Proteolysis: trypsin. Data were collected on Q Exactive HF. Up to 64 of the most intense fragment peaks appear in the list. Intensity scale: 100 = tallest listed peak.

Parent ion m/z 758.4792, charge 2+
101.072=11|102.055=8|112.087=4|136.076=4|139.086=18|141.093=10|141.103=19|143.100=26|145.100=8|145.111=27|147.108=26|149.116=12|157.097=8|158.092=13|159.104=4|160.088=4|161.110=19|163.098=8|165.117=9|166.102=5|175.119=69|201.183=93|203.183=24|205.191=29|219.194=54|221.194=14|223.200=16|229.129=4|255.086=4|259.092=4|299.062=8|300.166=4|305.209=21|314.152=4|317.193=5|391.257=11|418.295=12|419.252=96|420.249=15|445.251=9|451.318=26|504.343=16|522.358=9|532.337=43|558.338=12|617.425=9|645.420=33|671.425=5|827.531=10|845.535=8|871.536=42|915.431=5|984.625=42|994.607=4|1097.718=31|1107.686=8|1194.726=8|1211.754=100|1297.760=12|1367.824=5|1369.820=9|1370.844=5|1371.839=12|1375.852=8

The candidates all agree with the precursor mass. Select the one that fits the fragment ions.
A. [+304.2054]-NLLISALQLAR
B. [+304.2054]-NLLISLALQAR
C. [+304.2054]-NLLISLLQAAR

Choose C, [+304.2054]-NLLISLLQAAR.

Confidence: secure
Ion assignments: 101.07 (immonium Q), 112.09 (immonium R-NH3), 158.09 (y1-NH3), 175.12 (y1), 229.13 (y2-NH3), 300.17 (y3-NH3), 317.19 (y3), 391.26 (a1), 419.25 (b1), 445.25 (y4), 504.34 (a2), 532.34 (b2), 558.34 (y5), 617.43 (a3), 645.42 (b3), 671.43 (y6), 827.53 (b5-H2O), 845.54 (b5), 871.54 (y8), 984.63 (y9), 1097.72 (y10)